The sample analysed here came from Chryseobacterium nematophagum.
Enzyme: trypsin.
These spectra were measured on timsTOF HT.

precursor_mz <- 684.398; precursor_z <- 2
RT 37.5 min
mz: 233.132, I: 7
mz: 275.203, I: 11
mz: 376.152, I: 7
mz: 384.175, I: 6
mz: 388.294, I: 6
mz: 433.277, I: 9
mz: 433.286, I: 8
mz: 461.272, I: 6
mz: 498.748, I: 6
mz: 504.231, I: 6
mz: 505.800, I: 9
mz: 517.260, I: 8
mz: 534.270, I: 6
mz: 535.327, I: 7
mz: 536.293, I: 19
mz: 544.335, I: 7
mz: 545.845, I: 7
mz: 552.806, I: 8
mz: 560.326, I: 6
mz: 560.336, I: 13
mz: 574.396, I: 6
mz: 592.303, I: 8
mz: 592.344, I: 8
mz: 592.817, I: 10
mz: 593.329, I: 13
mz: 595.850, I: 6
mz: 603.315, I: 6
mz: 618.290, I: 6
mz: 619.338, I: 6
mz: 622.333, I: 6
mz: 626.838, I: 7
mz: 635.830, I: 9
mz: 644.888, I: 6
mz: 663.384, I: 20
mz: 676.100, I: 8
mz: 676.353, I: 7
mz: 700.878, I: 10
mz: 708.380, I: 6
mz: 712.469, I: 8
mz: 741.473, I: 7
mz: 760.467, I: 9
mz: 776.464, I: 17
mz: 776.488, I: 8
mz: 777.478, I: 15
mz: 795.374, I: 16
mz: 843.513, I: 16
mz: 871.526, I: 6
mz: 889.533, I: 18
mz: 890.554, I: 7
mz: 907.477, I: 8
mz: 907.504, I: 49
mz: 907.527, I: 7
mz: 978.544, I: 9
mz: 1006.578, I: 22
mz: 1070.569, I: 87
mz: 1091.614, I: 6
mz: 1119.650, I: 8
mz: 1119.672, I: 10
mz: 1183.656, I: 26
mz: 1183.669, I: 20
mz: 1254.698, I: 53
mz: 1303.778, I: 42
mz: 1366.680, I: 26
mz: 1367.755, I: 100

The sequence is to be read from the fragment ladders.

Precursor m/z = 684.398, charge = 2+, neutral mass = 1366.781 Da.

The y series goes from the C-terminus, and its starting value is water plus a proton (19.018):
y2 275.203: +256.185 = possibly K + K
y3 388.294: +113.091 = L/I
y4 535.327: +147.033 = M(+15.99)
y5 663.384: +128.057 = Q
y6 776.464: +113.080 = L/I
y7 907.504: +131.040 = M
y8 1070.569: +163.065 = Y
y9 1183.656: +113.087 = L/I
y10 1254.698: +71.042 = A
Between the last y ion and the whole peptide (MH+): 113.09 = L/I

The steps fix LALYMLQM(ox)L<256.185>, where a mass stands for residues that they leave open. L stands for leucine or isoleucine, which have the same mass.

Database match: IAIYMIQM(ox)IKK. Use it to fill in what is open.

256.185: KK, 256.190 by calculation
The whole peptide comes to 1366.772 Da, against 1366.781 measured.

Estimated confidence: almost certain
Assignments: y(2) 275.203, y(3) 388.294, y(4) 535.327, y(5) 663.384, y(6) 776.464, y(7) 907.504, y(8) 1070.569, y(9) 1183.656, y(9)++ 592.344, y(10) 1254.698, b(4) 461.272, y(6)-CH4SO 712.469, y(7)-CH4SO 843.513, y(8)-CH4SO 1006.578, y(9)-CH4SO 1119.650, y(9)-CH4SO++ 560.336, y(10)-NH3++ 619.338, a(4) 433.277